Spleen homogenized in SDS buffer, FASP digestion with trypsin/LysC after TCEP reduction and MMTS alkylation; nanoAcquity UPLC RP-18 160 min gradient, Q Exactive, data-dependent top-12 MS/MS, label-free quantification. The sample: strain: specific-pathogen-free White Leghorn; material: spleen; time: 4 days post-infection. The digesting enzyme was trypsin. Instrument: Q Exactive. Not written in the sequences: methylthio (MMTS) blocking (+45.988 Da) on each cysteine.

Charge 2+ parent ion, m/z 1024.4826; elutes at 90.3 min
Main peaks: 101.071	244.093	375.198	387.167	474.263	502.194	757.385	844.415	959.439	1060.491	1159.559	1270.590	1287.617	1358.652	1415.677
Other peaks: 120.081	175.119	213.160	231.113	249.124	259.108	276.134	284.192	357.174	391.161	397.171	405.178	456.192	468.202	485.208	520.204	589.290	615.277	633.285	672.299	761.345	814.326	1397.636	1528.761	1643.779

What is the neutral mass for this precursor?
Neutral mass = 2 × (m/z − 1.00728) = 2046.951 Da.

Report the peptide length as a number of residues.
19 residues.

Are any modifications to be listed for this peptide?
Modifications to report: none.

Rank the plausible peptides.
1) EFQDLGAQVTDSPADVAER (confident)

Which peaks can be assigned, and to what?
y14	1415.677
y10	1060.491
y8	844.415
y11	1159.559
b4-H2O	502.194
y12	1287.617
y4	474.263
y7	757.385
y13	1358.652
b3-H2O	387.167
y9	959.439
internal QD	244.093
y12-NH3	1270.590
y3	375.198
imm Q	101.071
y16	1643.779
y15	1528.761
b4	520.204
b2-H2O	259.108
y1	175.119
b6-H2O	672.299
a2	249.124
internal FQD	391.161
internal FQ	276.134
b7	761.345
b5	633.285
imm F	120.081
internal QDL	357.174
b5-H2O	615.277
b3	405.178
y5	589.290

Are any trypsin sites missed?
Zero missed sites.

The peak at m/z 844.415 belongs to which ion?
The peak at m/z 844.415 belongs to y8, i.e. the last 8 residues (SPADVAER), charge 1+.